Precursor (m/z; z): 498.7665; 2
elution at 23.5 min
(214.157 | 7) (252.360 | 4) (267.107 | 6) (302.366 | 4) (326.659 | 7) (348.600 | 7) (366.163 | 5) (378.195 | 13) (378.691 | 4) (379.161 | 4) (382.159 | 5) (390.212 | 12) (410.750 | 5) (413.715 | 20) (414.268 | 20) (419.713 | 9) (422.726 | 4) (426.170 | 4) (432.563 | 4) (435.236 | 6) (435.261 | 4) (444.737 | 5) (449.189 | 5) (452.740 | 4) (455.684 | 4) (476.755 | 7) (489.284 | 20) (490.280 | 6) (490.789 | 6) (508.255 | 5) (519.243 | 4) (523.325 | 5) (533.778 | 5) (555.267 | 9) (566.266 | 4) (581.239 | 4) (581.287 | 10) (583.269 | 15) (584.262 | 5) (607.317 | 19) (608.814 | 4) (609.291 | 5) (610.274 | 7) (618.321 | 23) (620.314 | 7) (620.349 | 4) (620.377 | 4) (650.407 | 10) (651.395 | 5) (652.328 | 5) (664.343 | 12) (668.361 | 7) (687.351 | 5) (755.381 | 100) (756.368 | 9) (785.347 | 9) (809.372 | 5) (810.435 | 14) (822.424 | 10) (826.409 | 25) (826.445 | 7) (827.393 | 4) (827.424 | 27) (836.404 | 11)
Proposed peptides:
* [+57.0215]-LAHEVGWK (high)
Modifications: carbamidomethylation on the N-terminus
Elemental formula: C46H69N13O12
Calculated mass: 995.5189 Da
Precursor mass error: -0.4 ppm
Backbone bonds with an ion: 6 of 7
From protein: Large ribosomal subunit protein uL13 (RPL13A, P40429)
Protein positions: 141-148
Residues whose order the peaks leave open: W7-K8
Marked peaks: 214.157 = a2, 267.107 = HE internal, 378.195 = y6++, 390.212 = y3, 413.715 = y7++, 489.284 = y4, 508.255 = b4, 607.317 = b5, 618.321 = y5, 664.343 = b6, 755.381 = y6, 826.409 = y7

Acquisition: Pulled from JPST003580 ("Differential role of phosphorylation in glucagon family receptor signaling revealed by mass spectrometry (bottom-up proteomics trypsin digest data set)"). Derived from Homo sapiens. Sample conditions: strain: FreeStyle 293-F; material: cells; treatment: glucagon (1-29); dose: 1 µM; time: 10 min. The proteins were cleaved with trypsin.